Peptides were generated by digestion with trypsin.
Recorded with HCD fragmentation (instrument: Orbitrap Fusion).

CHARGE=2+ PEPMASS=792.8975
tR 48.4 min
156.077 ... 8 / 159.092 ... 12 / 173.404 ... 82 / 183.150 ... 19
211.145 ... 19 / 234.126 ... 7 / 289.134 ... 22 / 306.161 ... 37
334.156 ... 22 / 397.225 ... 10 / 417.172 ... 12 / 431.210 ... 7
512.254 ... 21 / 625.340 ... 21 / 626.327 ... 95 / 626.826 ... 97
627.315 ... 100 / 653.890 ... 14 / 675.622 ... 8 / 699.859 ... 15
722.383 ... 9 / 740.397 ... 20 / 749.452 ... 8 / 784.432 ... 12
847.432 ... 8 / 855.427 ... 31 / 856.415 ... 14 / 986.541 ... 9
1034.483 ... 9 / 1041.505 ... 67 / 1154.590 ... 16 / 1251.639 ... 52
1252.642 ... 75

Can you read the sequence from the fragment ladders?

With m/z 792.8975 and charge 2+, the precursor has a neutral mass of 1583.780 Da.

y series | from C-terminus | start H2O + H+ (19.018):
y1 156.077: +137.059 = H
y(n) 417.172: +261.095 = a gap, perhaps C(+57.02) + T, or F + N, or M(+15.99) + N
y(n) 627.315: +210.143 = a gap, perhaps L/I + P
y(n) 740.397: +113.082 = L/I
y(n) 855.427: +115.030 = D
y(n) 1041.505: +186.078 = W
y(n) 1154.590: +113.085 = L/I
y(n) 1251.639: +97.049 = P
From: last y ion; to: whole peptide (MH+); difference: 333.15 = a gap, perhaps F + W

b ions, from the N-terminus, starting at a proton (1.007):
b2 334.156: +333.149 = a gap, perhaps F + W
b3 431.210: +97.054 = P

These singly charged ions give only part of the sequence: <gap 333.149>PLWDL<gap 210.143><gap 261.095>H. L = Leu or Ile.

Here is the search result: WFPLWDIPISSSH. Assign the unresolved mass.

333.149: WF, 333.148 by calculation
210.143: PI, 210.137 by calculation
261.095: SSS, 261.096 by calculation
The whole peptide comes to 1583.777 Da, against 1583.780 measured.

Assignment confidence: 0.99
Annotation:
156.077,y1
159.092,immonium W
183.150,internal-PL-CO
211.145,internal-PL
306.161,a2
334.156,b2
397.225,internal-PLW
417.172,y4
431.210,b3
512.254,y5-H2O
625.340,internal-PLWDI
626.327,y11++
626.826,y11++ isotope
627.315,y6
699.859,y12++
722.383,y7-H2O
740.397,y7
855.427,y8
1041.505,y9
1154.590,y10
1251.639,y11
1252.642,y11 isotope